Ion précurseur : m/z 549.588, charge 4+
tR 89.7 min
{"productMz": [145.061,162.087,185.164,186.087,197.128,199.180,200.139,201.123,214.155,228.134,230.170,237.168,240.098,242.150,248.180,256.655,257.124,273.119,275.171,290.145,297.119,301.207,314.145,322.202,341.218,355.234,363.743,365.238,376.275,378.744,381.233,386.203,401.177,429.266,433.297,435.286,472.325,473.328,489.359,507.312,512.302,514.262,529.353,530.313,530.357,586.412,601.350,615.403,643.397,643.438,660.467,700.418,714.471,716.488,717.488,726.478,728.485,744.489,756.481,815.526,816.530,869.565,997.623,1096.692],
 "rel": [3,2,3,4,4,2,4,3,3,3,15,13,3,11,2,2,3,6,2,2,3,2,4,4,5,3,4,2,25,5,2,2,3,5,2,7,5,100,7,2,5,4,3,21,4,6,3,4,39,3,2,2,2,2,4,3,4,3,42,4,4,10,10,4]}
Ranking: {"[+229.1629]-AQTLIIQVISGQQLPK[+229.1629]": "confident"}
Elemental formula: C94[13C]8H177N23[15N]2O27
Monoisotopic mass: 2194.3455 Da
Share of listed intensity explained: 77%
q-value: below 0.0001
Species: Equus caballus
Observed mass: 2194.323 Da
Stretches of unproven order: I9-Q12
Peak annotations: y(1) 376.275, y(2) 473.328, y(2)^2+ 237.168, y(3) 586.412, y(4) 714.471, b(1) 301.207, b(2) 429.266, b(3) 530.313, b(4) 643.397, b(5) 756.481, b(6) 869.565, b(7) 997.623, b(8) 1096.692, b(3)-H2O 512.302, a(4) 615.403, a(5) 728.485, SG internal 145.061, GQ internal 186.087, QV-CO internal 200.139, IS internal 201.123, IQ-CO internal 214.155, QV internal 228.134, IQ internal 242.150, QQ internal 257.124, SGQ internal 273.119, GQQ internal 314.145, IQV internal 341.218, IIQ internal 355.234, ISGQ internal 386.203, SGQQ internal 401.177, cleaved tag 230.170

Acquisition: The material is from Equus caballus. Recorded for this sample: strain: Warmblood; material: gluteus medius muscle; mixed groups: myofibrillar myopathy and control horses in one TMT10 set; extract: RIPA buffer protein extract, tryptic peptides. enzyme=trypsin. The spectra were recorded on Q Exactive HF.